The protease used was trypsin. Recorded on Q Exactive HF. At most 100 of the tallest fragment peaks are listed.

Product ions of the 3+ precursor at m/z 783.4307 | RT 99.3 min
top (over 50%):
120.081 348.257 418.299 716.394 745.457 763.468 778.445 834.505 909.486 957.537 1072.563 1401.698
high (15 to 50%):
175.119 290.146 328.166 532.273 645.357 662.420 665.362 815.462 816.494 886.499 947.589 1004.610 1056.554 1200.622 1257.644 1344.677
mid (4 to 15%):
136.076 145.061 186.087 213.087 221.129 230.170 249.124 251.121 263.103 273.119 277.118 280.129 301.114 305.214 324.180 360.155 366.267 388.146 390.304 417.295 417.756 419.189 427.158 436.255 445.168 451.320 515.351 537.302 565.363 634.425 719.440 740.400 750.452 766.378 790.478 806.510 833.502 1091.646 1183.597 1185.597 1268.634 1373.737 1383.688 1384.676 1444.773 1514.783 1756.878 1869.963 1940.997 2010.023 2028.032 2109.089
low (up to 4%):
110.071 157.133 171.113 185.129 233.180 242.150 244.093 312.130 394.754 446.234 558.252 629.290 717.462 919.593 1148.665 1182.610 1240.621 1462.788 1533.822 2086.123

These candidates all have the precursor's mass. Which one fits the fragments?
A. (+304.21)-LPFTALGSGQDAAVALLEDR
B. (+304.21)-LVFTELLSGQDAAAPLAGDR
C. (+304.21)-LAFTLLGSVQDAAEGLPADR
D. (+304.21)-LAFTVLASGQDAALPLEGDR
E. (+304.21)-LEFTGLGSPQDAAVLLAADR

Option A.

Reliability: 0.99
Explained peaks:
175.12  y1
290.15  y2
419.19  y3
532.27  y4
645.36  y5
716.39  y6
815.46  y7
886.50  y8
957.54  y9
1072.56  y10
1200.62  y11
1257.64  y12
1344.68  y13
1401.70  y14
1514.78  y15
418.30  b1
515.35  b2
662.42  b3
763.47  b4
834.51  b5
947.59  b6
1004.61  b7
1091.65  b8
1148.67  b9
1462.79  b12
1533.82  b13
273.12  y2-NH3
1182.61  y11-H2O
1183.60  y11-NH3
1240.62  y12-NH3
1383.69  y14-H2O
1384.68  y14-NH3
745.46  b4-H2O
816.49  b5-H2O
1373.74  b11-H2O
1444.77  b12-H2O
390.30  a1
634.43  a3
806.51  a5
919.59  a6
145.06  int. GS
157.13  int. AL-CO
171.11  int. LG
185.13  int. AL
186.09  int. GQ
221.13  int. FT-CO
242.15  int. ALG
244.09  int. QD
249.12  int. FT
301.11  int. GQD
388.15  int. SGQD
120.08  immonium F
305.21  intact tag